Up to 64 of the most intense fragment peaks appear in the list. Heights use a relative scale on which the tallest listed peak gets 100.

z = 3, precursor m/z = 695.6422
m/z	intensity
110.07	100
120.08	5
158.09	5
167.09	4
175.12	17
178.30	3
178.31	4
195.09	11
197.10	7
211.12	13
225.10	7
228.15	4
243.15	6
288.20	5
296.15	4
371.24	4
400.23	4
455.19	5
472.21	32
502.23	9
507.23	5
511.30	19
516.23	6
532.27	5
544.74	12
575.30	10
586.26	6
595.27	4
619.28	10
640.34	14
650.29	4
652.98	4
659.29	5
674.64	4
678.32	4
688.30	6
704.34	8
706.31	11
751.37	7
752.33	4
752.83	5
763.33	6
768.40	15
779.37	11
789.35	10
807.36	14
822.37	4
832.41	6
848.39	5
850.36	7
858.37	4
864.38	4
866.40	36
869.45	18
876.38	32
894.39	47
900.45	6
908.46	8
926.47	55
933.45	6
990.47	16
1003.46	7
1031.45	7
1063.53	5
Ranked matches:
1) AREDFSTSHGTQEGM(ox)M(ox)IR - near certain
Formula: C83H133N27O32S2 | Monoisotopic mass: 2083.9051 Da | Source protein: AAA+ ATPase domain-containing protein (O3P69_001447, A0AAW0V2K9) | Protein positions: 77-94 | Species: Scylla paramamosain | Measured neutral mass: 2083.905 Da | Residues whose order the peaks leave open: A1-R2, E3-D4, E13-G14
Labelled peaks:
- y1, 175.12
- y2, 288.20
- b2, 228.15
- b4, 472.21
- b5, 619.28
- b6, 706.31
- b7, 807.36
- b8, 894.39
- b9, 1031.45
- b9²⁺, 516.23
- b10²⁺, 544.74
- b11²⁺, 595.27
- b12²⁺, 659.29
- b14²⁺, 752.33
- y1-NH3, 158.09
- y3-CH4SO, 371.24
- y5-CH4SO, 575.30
- y6-CH4SO, 704.34
- y8-CH4SO, 933.45
- y9-CH4SO, 990.47
- b2-NH3, 211.12
- b4-NH3, 455.19
- b6-H2O, 688.30
- b7-H2O, 789.35
- b8-H2O, 876.38
- b9-H2O²⁺, 507.23
- b11-H2O²⁺, 586.26
- b12-H2O²⁺, 650.29
- a6, 678.32
- a7, 779.37
- a8, 866.40
- a9, 1003.46
- int. HG-CO, 167.09
- int. HG, 195.09
- int. SH-CO, 197.10
- int. SH, 225.10
- Imm-H, 110.07
- Imm-F, 120.08
- b14²⁺ iso1, 752.83

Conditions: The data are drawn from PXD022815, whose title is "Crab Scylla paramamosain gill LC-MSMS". Taxon: Scylla paramamosain. enzyme=trypsin. Mass spectrometer Orbitrap Fusion Lumos, fragmentation HCD.